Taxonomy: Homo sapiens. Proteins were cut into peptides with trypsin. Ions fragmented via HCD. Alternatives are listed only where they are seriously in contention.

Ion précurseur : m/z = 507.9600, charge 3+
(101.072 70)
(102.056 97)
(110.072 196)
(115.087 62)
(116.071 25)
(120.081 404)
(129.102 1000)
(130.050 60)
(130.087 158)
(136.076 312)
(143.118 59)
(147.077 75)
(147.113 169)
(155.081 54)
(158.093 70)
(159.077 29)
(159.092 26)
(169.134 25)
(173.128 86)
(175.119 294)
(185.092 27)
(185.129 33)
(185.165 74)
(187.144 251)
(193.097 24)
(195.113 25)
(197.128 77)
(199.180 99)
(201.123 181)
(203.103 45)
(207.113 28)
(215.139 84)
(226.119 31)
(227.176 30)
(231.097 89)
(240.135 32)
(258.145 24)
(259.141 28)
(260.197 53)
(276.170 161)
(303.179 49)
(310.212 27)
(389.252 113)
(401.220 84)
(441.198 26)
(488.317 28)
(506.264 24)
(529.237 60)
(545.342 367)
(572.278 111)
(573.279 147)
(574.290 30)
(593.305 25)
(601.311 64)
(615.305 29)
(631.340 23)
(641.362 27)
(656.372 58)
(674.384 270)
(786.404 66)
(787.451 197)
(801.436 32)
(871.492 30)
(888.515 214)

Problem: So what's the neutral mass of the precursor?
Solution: The neutral mass is 1520.858 Da, from (m/z − 1.00728) × 3.

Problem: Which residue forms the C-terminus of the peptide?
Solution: R, that is, arginine.

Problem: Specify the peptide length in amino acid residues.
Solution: Peptide length = 13 residues.

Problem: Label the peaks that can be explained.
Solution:
175.119	y1 +R
276.170	y2 +T
389.252	y3 +I
488.317	y4 +V
545.342	y5 +G
674.384	y6 +E
888.515	y8 +TL
506.264	b4
158.093	y1-NH3
259.141	y2-NH3
656.372	y6-H2O
871.492	y8-NH3
102.056	Imm-E
120.081	Imm-F

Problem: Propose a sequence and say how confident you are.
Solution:
* KTEFKTLEGVITR [98%]

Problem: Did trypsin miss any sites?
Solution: Missed cleavage count: 2; located after K1 and K5.

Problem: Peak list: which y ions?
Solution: y1, y2, y3, y4, y5, y6 and y8.

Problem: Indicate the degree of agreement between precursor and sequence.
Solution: Computed m/z 507.9594, giving +1.3 ppm error.